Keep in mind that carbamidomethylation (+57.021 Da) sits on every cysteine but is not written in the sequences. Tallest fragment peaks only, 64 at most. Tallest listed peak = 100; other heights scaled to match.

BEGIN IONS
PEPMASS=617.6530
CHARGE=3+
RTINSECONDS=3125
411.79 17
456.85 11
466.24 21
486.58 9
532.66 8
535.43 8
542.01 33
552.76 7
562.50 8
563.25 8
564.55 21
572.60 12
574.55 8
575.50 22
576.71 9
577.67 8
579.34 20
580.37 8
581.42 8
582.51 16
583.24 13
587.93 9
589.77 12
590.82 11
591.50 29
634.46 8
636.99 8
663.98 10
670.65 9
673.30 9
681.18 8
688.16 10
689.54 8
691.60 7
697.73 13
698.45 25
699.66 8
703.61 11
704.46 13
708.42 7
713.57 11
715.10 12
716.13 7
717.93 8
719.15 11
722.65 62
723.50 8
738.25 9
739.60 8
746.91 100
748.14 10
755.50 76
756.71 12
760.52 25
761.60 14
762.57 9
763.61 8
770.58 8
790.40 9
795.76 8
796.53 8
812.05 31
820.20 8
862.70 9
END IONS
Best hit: (fo)-VTIDKLSEDNELYRK (80%)
Observed mass: 1849.937 Da
Peak annotations: 466.24 (y3); 542.01 (y13^3); 572.60 (b10^2); 579.34 (y4); 580.37 (y4 iso1); 636.99 (b11^2); 698.45 (b6); 708.42 (y5); 755.50 (y12^2); 812.05 (y13^2); 862.70 (y14^2)

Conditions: Species in the dataset: Mus musculus and Rattus norvegicus. Sample conditions: material: brain membrane fraction; treatment: affinity purification with anti-RTN4R; method: Orbitrap Elite, CID top10. Proteins were digested with trypsin. Fragment tolerance: 0.5 m/z.